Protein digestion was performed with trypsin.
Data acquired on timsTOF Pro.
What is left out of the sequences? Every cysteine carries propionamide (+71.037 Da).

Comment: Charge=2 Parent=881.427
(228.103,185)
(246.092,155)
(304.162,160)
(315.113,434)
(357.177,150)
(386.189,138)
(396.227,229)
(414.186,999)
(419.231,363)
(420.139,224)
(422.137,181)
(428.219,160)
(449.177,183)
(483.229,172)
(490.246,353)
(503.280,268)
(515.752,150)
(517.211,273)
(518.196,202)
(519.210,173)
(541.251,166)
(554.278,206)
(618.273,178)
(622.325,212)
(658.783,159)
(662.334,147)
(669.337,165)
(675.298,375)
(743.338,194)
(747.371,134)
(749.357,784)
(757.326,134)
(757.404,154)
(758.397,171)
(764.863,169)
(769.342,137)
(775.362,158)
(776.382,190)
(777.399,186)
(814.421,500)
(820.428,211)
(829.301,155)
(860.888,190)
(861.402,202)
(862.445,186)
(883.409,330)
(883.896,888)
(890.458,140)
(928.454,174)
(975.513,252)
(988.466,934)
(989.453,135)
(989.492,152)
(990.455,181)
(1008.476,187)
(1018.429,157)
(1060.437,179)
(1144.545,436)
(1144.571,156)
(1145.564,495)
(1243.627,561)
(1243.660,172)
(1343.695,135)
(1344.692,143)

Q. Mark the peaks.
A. 246.09 = b2; 304.16 = y2; 420.14 = b3; 490.25 = y3; 519.21 = b4; 618.27 = b5; 622.33 = y11 2+; 675.30 = b6; 757.40 = y6; 814.42 = y7; 988.47 = y8; 1144.55 = y10; 1243.63 = y11

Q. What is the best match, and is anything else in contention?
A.
* ACCVVGVCGPGLWER (99%)

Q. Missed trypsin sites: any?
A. The peptide contains none.

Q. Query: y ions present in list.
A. y2, y3, y6, y7, y8, y10 and y11.

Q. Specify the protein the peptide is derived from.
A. Extracellular superoxide dismutase [Cu-Zn] (SOD3, P08294), residues 206 to 220.